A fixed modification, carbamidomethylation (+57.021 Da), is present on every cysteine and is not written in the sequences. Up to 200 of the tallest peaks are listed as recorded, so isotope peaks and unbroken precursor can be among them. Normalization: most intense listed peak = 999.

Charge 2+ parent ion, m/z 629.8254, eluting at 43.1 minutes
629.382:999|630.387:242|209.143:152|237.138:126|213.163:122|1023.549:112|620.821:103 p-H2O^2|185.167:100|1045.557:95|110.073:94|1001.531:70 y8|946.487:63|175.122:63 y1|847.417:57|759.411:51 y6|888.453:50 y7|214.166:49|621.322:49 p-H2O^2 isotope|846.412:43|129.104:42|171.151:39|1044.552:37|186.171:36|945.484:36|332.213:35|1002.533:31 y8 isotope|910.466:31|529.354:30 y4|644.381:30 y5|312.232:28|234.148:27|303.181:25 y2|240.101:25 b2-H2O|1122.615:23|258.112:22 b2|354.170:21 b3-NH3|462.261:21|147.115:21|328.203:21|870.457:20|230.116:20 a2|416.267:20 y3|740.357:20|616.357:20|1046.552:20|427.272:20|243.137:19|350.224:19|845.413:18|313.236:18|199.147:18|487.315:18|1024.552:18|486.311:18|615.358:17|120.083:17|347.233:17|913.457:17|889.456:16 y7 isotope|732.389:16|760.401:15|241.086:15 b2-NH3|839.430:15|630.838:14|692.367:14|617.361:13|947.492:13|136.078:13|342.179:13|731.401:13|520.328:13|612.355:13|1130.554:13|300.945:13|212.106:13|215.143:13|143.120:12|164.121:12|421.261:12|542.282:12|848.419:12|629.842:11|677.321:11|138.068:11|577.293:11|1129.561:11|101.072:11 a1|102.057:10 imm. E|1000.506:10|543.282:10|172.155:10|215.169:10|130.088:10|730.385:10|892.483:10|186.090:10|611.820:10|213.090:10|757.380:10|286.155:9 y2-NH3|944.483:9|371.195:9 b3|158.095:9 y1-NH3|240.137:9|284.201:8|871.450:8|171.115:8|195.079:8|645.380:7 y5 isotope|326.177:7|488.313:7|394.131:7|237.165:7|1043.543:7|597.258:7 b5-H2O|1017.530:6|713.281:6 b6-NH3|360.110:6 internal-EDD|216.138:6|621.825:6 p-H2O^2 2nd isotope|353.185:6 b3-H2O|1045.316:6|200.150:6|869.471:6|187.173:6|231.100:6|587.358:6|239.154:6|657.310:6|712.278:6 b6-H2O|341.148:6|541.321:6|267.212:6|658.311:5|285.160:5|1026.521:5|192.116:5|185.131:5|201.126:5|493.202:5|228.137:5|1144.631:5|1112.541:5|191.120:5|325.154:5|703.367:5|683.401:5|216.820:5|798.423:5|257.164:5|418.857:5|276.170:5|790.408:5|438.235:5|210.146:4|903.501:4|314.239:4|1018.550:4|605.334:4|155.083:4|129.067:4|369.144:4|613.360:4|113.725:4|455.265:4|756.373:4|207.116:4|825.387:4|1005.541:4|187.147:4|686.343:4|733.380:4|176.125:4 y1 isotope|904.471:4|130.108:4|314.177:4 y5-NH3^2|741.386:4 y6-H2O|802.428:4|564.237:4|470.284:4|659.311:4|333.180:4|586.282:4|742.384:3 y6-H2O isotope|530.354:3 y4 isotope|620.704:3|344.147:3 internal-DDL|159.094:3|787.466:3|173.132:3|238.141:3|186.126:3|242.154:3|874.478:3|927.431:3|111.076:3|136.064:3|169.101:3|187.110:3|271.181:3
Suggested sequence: QELEDDLIQR - secure
PTMs: none
Molecular formula: C52H87N15O21
Precursor mass error: +12.8 ppm
Intensity explained: 17%
Backbone bonds with an ion: 8 of 9
Protein: histidine kinase (kdpD, A0A1D2KNF9)
Protein's organism: Brochothrix thermosphacta
Measured neutral mass: 1257.636 Da
Order not shown by the fragments: Q1-E2
Looks chimeric with: HVLAVYDDLSK, charge 2, m/z 630.34; its peaks: 147.115: y1; 234.148: y2; 237.138: b2; 347.233: y3; 350.224: b3; 421.261: b4; 462.261: y4; 520.328: b5; 577.293: y5; 740.357: y6; 798.423: b7; 839.430: y7; 910.466: y8; 913.457: b8; 1023.549: y9; 1122.615: y10

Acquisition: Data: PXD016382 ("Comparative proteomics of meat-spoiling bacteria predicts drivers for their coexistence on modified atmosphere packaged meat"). Sample conditions: material: bacterial cells; medium: meat simulation medium; time: exponential growth phase. For digestion, trypsin was used. Which instrument and fragmentation? Q Exactive HF-X and HCD.